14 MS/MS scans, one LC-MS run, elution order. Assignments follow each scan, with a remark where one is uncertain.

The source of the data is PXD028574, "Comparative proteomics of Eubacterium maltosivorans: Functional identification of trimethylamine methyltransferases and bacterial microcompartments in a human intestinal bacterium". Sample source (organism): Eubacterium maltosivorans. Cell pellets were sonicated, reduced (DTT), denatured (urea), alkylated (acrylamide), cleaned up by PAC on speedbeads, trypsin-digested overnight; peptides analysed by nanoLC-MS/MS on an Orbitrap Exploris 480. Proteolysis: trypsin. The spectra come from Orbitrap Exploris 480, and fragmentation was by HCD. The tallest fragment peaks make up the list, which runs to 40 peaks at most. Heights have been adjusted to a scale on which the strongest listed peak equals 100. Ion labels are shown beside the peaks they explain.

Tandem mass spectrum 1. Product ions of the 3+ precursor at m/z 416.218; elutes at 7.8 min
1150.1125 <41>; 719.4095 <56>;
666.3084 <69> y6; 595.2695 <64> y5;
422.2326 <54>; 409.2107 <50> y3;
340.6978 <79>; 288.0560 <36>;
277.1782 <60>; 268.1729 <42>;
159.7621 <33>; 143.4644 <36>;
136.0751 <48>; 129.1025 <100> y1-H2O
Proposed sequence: TKHTIAGEFDK (90%)
Chemical formula: C55H87N15O18; Matched intensity: 37%; Taxon: Eubacterium maltosivorans

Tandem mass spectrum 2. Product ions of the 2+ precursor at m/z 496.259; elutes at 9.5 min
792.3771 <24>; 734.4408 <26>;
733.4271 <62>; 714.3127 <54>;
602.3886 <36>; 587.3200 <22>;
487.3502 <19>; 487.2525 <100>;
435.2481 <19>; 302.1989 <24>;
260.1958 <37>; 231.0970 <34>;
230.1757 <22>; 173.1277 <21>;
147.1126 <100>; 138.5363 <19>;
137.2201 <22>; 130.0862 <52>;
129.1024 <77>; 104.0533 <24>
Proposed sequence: none found

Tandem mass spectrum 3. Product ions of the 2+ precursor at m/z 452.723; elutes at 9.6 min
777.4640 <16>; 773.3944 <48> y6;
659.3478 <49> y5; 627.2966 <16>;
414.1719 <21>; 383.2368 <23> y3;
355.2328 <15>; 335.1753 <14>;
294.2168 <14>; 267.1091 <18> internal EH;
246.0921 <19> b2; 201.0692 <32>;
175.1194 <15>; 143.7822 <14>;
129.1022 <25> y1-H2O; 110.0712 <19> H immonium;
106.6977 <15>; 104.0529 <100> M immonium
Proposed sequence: MNFEHVK (50%) / none of these (50%)

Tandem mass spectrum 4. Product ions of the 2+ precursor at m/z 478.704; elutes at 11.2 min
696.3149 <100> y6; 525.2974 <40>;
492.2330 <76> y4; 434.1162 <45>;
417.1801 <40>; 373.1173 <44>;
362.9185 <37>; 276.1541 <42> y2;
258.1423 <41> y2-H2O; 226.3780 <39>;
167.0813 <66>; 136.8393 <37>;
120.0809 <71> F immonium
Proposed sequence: EMGFSEEK (75%) / none of these (25%)

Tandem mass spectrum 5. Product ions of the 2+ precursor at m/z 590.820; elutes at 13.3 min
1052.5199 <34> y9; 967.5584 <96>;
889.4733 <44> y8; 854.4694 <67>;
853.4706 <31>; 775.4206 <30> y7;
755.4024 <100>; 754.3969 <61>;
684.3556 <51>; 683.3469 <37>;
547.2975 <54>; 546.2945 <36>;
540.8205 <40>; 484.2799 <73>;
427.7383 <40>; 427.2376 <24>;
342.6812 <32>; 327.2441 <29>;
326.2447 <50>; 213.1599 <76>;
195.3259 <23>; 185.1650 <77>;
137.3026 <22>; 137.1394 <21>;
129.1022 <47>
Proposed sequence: KYNLSADTIR (90%)
Chemical formula: C51H85N15O17; Matched intensity: 9%; Taxon: Eubacterium maltosivorans

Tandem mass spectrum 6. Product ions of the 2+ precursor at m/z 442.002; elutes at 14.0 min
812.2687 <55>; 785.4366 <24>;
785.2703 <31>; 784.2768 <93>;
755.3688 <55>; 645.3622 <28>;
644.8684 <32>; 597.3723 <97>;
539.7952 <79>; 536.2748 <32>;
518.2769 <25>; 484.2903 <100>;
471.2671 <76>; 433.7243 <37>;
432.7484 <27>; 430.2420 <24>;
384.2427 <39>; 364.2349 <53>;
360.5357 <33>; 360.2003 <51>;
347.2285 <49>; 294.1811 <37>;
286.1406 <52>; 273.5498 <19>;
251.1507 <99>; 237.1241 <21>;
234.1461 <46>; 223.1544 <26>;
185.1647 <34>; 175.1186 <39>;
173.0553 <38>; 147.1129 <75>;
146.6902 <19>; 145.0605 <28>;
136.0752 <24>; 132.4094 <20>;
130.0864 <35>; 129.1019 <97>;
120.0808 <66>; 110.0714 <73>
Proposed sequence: unknown

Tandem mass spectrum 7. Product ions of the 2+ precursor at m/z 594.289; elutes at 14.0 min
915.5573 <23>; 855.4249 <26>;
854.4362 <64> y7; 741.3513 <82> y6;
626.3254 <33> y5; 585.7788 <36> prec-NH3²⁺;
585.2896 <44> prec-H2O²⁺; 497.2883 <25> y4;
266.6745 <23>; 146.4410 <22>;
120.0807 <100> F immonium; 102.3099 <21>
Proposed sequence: EGFLDEHNVK (90%)
Chemical formula: C52H78N14O18; Matched intensity: 77%; Taxon: Eubacterium maltosivorans

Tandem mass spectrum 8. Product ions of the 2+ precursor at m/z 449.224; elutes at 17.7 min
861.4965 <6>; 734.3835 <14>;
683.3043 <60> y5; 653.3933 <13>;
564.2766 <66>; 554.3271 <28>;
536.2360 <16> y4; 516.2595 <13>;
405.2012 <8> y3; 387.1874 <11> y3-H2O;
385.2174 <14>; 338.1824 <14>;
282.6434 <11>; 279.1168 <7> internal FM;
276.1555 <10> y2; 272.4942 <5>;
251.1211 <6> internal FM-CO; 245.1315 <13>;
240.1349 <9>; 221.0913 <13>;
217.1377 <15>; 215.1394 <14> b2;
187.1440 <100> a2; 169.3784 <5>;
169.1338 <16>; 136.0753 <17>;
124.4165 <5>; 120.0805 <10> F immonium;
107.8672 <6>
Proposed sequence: TLFMEEK (80%) / none of these (20%)

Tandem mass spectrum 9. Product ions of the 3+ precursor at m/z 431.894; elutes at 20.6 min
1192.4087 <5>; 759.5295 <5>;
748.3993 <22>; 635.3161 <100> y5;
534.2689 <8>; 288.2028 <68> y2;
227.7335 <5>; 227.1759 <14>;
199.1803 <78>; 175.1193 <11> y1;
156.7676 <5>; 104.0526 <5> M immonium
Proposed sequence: KTAMAGVMSEIR (90%)
Chemical formula: C53H96N16O17S2; Matched intensity: 56%; Taxon: Eubacterium maltosivorans

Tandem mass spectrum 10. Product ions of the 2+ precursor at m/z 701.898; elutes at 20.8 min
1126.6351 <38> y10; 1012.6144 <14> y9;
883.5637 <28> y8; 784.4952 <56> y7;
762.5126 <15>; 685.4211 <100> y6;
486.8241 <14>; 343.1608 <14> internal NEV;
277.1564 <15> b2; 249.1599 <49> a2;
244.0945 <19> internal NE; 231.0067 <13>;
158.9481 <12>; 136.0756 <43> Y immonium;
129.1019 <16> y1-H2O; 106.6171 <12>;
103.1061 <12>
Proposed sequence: YLNEVVPALKEK (90%)
Chemical formula: C65H107N15O19; Matched intensity: 84%; Taxon: Eubacterium maltosivorans

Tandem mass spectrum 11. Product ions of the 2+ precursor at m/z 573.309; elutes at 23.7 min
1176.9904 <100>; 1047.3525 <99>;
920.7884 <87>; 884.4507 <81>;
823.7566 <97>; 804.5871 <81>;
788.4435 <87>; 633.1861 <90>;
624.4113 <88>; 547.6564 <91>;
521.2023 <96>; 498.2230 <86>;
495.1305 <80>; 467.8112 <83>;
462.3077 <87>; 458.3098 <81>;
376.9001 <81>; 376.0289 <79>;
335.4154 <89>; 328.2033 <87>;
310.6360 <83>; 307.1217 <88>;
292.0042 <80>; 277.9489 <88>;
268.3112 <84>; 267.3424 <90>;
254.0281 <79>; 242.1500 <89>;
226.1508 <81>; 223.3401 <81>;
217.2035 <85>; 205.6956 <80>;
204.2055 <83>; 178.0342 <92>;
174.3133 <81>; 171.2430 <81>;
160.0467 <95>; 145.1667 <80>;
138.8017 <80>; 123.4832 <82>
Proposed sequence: unassigned

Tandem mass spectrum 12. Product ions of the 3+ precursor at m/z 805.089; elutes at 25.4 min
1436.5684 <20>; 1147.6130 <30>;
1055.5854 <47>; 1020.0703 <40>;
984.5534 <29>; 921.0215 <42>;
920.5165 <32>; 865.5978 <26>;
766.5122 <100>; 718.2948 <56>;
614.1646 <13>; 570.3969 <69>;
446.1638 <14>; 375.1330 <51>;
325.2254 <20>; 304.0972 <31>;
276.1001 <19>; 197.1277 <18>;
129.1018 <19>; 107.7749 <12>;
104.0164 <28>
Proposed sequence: unknown

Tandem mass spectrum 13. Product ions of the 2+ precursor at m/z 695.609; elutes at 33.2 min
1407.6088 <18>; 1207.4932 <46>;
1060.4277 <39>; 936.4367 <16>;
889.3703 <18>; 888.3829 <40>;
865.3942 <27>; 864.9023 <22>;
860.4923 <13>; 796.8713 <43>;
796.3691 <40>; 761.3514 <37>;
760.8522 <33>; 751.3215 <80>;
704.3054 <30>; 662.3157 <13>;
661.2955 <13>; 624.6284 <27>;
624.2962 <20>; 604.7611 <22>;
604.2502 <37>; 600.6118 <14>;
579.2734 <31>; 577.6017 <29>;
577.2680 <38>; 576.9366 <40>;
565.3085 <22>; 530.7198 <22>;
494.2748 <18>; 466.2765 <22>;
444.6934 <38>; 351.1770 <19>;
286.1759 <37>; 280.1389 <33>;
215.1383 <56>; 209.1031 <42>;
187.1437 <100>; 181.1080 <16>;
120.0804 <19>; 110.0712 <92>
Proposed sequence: not identified
A peptide near this m/z would explain some peaks: TLAAHALSIFGDHGDVMACR, charge 3, m/z 695.67; its peaks: b2 at 215.14 | b3 at 286.18 | b5 at 494.27 | b6 at 565.31 | y5 at 579.27 | y7 at 751.32 | y8 at 888.38 | y10 at 1060.43 | y11 at 1207.49 | y13 at 1407.61

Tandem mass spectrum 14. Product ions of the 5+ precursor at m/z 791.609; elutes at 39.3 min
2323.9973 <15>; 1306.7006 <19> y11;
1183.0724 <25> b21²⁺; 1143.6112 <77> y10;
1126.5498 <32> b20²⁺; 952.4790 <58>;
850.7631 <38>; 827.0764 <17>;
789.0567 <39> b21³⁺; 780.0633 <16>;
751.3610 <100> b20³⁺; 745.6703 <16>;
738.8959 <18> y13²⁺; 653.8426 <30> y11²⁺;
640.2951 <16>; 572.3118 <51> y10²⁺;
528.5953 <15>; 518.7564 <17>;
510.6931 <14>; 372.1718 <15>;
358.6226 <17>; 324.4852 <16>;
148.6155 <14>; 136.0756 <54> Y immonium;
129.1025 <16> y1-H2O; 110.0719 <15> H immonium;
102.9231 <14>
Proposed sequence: KVDYLIVNHMEPDHSSSIADLLAVYPDMQIIGNKK (60%) / none of these (40%)